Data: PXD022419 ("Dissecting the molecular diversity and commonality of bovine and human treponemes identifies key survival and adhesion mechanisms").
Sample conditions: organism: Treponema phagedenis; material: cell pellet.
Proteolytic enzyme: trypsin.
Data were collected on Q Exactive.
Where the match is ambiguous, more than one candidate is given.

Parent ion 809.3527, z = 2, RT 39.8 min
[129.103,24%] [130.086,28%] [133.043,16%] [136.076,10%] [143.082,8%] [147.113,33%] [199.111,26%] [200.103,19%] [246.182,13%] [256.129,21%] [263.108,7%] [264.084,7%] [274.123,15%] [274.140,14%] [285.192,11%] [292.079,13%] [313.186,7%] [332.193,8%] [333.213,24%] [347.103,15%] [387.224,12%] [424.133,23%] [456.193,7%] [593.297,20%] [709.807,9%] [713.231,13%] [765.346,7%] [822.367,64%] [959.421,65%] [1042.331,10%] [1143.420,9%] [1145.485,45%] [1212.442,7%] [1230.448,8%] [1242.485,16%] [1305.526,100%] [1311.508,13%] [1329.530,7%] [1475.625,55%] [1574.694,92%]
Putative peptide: (carb)-VGIC(cam)GEHGGDMESVK [strong]
PTMs: carbamylation on the N-terminus and carbamidomethylation on C4; Elemental formula: C64H104N20O25S2; Precursor mass error: -0.9 ppm; Bond coverage: 11 of 14; From protein: Pyruvate, phosphate dikinase (ppdK, A0A0B7GVS2); Observed mass: 1616.691 Da; Residues the ladder does not order: G5-E6, G9-D10, M11-E12
Identified fragments:
| m/z | ion |
|---|---|
| 147.113 | y1 |
| 246.182 | y2 |
| 333.213 | y3 |
| 593.297 | y5 |
| 765.346 | y7 |
| 822.367 | y8 |
| 959.421 | y9 |
| 1145.485 | y11 |
| 1305.526 | y12 |
| 709.807 | y13++ |
| 1475.625 | y14 |
| 143.082 | b1 |
| 200.103 | b2 |
| 313.186 | b3 |
| 129.103 | y1-H2O |
| 130.086 | y1-NH3 |
| 285.192 | a3 |
| 274.123 | int IC(cam) |
| 347.103 | int C(cam)GE |
| 133.043 | Imm-C(cam) |